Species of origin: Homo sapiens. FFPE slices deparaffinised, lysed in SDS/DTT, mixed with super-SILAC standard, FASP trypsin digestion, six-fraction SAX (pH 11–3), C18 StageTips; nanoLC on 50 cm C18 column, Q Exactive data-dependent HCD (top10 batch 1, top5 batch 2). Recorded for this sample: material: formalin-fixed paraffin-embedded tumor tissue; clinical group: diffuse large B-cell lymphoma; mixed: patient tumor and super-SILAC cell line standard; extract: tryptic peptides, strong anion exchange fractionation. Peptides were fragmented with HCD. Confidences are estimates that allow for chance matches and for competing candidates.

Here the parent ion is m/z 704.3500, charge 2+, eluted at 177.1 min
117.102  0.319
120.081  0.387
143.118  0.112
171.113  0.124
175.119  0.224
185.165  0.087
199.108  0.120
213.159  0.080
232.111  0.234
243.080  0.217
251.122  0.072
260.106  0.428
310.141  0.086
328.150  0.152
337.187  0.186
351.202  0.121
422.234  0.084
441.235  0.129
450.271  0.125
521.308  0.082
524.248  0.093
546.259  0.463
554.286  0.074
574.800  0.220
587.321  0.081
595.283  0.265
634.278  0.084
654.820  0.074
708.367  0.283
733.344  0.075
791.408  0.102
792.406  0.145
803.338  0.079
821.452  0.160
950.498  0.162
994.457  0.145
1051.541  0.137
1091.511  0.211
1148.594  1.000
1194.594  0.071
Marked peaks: 120.08 (immonium F), 171.11 (int. PT-28), 175.12 (y1), 199.11 (int. PT), 232.11 (a2), 260.11 (b2), 310.14 (int. PTE-18), 328.15 (int. PTE), 441.24 (int. PTEI), 524.25 (y4), 574.80 (y10^2), 595.28 (y5), 654.82 (y11^2), 708.37 (y6), 821.45 (y7), 950.50 (y8), 1051.54 (y9), 1148.59 (y10)
Possible peptides:
- VC[+57.0215]PTEIIAFSN[+0.9840]R, probability 0.99
Molecular formula: C61H98N16O20S
Monoisotopic mass: 1406.6864 Da
Matched intensity: 59%
Protein: Peroxiredoxin-2 (PRDX2, P32119)
Species: Homo sapiens
Precursor neutral mass: 1406.685 Da